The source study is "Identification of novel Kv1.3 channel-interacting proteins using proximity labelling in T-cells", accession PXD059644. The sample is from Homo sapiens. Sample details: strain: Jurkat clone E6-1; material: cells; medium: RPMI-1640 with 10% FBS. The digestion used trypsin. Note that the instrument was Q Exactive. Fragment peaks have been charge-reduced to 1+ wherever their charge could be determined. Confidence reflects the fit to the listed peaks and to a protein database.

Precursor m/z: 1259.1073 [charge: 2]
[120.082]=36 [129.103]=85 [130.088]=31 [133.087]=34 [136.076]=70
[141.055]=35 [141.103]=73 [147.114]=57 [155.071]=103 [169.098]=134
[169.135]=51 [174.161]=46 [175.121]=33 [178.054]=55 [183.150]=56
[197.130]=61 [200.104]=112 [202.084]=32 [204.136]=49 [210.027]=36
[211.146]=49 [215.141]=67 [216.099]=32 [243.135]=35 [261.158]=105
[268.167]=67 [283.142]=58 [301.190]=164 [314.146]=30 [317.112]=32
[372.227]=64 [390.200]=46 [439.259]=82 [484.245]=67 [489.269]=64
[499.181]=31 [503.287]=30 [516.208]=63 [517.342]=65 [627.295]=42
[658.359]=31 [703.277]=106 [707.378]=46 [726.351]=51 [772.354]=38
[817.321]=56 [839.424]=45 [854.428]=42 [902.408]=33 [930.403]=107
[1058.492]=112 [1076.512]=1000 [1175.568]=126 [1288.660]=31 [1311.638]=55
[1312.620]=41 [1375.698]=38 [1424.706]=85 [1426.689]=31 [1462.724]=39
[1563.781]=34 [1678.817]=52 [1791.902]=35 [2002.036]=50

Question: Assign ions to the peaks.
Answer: 147.114: y1 | 489.269: y4 | 1076.512: y10 | 1175.568: y11 | 1288.660: y12 | 1375.698: y13 | 1462.724: y14 | 1563.781: y15 | 1678.817: y16 | 1791.902: y17 | 2002.036: y19 | 200.104: b2 | 314.146: b3 | 516.208: b5 | 726.351: b7 | 839.424: b8 | 129.103: y1-18 | 130.088: y1-17 | 1058.492: y10-18 | 499.181: b5-17 | 1424.706: b14-17 | 169.135: int(VP-28) | 183.150: int(PI-28) | 197.130: int(VP) | 202.084: int(NS) | 211.146: int(PI) | 317.112: int(NSD) | 439.259: int(DPIL)

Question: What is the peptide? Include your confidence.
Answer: AQNSDPILDTSSLVPGC[Carbamidomethyl]SSVDNIK 99%

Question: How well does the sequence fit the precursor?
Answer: The calculated m/z comes out at 1259.1105, for an error of -2.5 ppm.